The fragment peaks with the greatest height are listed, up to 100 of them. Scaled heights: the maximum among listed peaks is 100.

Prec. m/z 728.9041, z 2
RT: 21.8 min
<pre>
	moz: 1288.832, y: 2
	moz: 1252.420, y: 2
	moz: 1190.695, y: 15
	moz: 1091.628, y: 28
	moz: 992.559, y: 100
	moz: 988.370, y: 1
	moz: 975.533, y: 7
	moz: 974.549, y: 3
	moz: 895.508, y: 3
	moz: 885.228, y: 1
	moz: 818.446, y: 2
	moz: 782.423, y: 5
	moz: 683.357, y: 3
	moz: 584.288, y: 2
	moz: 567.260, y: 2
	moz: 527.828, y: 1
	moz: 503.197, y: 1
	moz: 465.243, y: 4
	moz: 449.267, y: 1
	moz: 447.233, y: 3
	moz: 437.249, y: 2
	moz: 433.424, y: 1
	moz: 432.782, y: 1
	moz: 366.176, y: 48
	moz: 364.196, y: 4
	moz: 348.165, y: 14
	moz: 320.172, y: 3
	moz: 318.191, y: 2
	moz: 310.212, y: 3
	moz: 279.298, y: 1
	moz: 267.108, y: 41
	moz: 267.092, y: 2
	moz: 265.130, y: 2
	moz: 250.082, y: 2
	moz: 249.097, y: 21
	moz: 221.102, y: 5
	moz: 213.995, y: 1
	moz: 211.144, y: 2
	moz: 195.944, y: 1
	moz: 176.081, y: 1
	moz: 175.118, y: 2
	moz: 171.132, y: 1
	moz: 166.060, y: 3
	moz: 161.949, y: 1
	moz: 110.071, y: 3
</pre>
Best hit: EHVVPIVVSHNAR
Probability: 99%
Alternative assignments: -
PTMs: none
Chemical formula: C64H105N21O18
Theoretical neutral mass: 1455.7946 Da
Matched intensity: 88%
Taxon: Felis catus
Precursor neutral mass: 1455.794 Da
Stretches of unproven order: E1-H2, S9-A12
Explained peaks:
110.071 immonium H
175.118 y1
211.144 internal-PI
249.097 b2-H2O
267.108 b2
310.212 internal-VPI
348.165 b3-H2O
366.176 b3
437.249 a4
447.233 b4-H2O
465.243 b4
567.260 y5-NH3
584.288 y5
683.357 y6
782.423 y7
895.508 y8
974.549 y9-H2O
975.533 y9-NH3
992.559 y9
1091.628 y10
1190.695 y11

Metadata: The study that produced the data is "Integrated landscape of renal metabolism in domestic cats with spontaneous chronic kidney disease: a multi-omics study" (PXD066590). The sample under study is from Felis catus. Conditions of this sample: material: kidney cortex. Cleavage enzyme: trypsin. Instrument for these spectra: Orbitrap Fusion Lumos.